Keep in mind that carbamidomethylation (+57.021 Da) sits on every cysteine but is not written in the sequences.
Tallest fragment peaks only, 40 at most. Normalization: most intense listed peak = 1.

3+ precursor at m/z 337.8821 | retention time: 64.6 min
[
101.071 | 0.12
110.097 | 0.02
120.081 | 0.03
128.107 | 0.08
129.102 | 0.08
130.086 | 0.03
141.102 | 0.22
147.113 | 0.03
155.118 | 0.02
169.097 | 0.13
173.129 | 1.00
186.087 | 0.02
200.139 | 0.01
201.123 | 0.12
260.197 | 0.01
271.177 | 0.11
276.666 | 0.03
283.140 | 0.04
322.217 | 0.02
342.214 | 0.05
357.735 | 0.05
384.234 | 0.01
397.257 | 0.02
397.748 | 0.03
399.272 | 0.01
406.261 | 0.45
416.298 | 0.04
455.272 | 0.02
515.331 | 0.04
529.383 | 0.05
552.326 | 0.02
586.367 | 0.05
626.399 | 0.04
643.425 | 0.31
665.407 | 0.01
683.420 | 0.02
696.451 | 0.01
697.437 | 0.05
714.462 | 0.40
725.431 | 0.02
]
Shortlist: {"TVPANIRLK": "almost certain, 99%"}
Chemical formula: C45H82N14O12
Calculated mass: 1010.6237 Da
Mass error: +0.8 ppm
Explained intensity: 87%
Bonds covered: 7 of 8
Source protein: Glycine dehydrogenase (decarboxylating), mitochondrial (GLDC, P23378)
Protein positions: 94-102
Protein's organism: Homo sapiens
Precursor neutral mass: 1010.624 Da
Stretches of unproven order: T1-V2
Peaks accounted for: 129.10 (y1-H2O), 130.09 (y1-NH3), 141.10 (int. PA-CO), 147.11 (y1), 169.10 (int. PA), 173.13 (a2), 186.09 (int. AN), 200.14 (y3-NH3++), 201.12 (b2), 260.20 (y2), 271.18 (y7+++), 283.14 (int. PAN), 322.22 (y5++), 357.74 (y6++), 384.23 (int. NIR), 397.75 (y7-NH3++), 399.27 (y3-NH3), 406.26 (y7++), 416.30 (y3), 455.27 (int. ANIR), 529.38 (y4), 552.33 (int. PANIR), 626.40 (y5-NH3), 643.43 (y5), 665.41 (int. PANIRL), 697.44 (y6-NH3), 714.46 (y6)

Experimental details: Sample: Homo sapiens. Sample details: method: Q Exactive, LC-MS/MS. Enzymatic digestion was performed using trypsin. The data were collected using HCD fragmentation.